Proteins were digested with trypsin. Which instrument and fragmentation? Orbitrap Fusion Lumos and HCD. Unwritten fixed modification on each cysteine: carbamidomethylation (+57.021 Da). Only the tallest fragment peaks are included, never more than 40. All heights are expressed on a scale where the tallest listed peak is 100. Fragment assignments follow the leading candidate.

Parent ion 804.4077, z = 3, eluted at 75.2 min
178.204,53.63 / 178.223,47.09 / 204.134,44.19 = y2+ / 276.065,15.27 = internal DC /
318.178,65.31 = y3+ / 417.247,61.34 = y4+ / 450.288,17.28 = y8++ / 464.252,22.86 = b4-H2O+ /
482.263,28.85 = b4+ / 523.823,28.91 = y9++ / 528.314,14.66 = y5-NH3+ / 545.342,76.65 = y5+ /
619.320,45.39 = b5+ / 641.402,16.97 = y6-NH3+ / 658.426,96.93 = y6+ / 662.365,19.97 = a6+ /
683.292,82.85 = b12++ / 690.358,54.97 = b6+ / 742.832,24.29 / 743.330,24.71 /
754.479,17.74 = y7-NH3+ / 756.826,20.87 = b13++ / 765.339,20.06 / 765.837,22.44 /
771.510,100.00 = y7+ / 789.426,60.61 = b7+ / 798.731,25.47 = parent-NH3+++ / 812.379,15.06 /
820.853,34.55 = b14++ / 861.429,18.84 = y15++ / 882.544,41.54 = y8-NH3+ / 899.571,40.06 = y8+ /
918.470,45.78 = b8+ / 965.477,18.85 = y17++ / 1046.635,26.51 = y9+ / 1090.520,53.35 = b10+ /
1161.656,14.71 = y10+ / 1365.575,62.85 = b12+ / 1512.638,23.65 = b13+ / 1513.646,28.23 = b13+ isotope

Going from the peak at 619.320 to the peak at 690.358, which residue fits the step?
The gap equals 71.038 and corresponds to alanine (A), which has a residue mass of 71.037.

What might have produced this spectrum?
{"(pyro)-QLKEHAVEGDCDFQLLKVNGK": "99%"}

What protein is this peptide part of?
Alpha-2-HS-glycoprotein (EGK_11811, G7MJ30), residues 104 to 124; it is shared, with other genes numbering 1.

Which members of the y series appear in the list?
y2, y3, y4, y5, y6, y7, y8, y9, y10, y15 and y17.

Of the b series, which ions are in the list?
b4, b5, b6, b7, b8, b10, b12, b13 and b14.

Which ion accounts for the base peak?
Ion: y7+. m/z: 771.510. Corresponds to the last 7 residues (LLKVNGK), charge 1+.